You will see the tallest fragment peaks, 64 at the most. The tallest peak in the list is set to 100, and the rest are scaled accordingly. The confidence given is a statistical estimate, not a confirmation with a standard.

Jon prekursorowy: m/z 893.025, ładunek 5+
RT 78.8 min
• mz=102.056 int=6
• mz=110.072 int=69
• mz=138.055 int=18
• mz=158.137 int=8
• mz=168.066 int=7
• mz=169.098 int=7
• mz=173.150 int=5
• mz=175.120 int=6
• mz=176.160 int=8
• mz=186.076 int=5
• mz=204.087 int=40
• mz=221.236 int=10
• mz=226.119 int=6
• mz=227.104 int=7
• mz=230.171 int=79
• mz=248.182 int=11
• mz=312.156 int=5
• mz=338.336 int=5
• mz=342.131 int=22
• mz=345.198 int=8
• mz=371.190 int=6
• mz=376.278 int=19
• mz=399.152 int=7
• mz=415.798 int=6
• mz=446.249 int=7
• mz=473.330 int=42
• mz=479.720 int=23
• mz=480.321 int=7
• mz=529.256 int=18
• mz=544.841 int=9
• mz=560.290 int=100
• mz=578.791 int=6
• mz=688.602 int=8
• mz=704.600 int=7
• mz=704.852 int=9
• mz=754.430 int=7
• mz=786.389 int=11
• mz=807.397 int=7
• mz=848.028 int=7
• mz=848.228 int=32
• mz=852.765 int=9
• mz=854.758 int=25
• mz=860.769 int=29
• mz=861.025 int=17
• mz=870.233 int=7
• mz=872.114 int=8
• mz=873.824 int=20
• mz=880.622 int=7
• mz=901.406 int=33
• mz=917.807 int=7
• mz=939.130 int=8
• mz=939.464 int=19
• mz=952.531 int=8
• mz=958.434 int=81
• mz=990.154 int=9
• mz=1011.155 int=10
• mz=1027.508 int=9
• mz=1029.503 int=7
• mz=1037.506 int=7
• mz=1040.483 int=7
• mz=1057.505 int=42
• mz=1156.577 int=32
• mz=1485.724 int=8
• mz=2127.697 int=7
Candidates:
1. [TMT6plex]-DTNPEDGVVISEHGEDEM[Oxidation]DM[Oxidation]ES[Phospho]EK[TMT6plex]EEEK[TMT6plex]PK[TMT6plex] (medium)
2. [TMT6plex]-DTNPEDGVVIS[Phospho]EHGEDEM[Oxidation]DM[Oxidation]ESEK[TMT6plex]EEEK[TMT6plex]PK[TMT6plex] (very low)
Localization is not certain.
Source protein: PAX3- and PAX7-binding protein 1 (Paxbp1, P58501) | Residues: 172-201 | Species: Mus musculus | Measured neutral mass: 4460.089 Da
Peak labels for the first candidate: 102.056 E immonium, 110.072 H immonium, 227.104 internal PE, 230.171 whole tag, 342.131 internal PED, 345.198 b1, 376.278 y1, 399.152 internal PEDG, 415.798 y3 2+, 446.249 b2, 473.330 y2, 480.321 y4 2+, 544.841 y5 2+, 560.290 b3, 786.389 b5, 901.406 b6, 958.434 b7, 1029.503 a8, 1040.483 b8-NH3, 1057.505 b8, 1156.577 b9, 1485.724 b12

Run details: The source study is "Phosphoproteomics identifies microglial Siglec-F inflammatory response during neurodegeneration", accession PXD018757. organism=Mus musculus. The sample: method: TMT labelled, phosphopeptide enrichment, LC-MS/MS. Proteolytic enzyme: trypsin. Method used for fragmentation: HCD.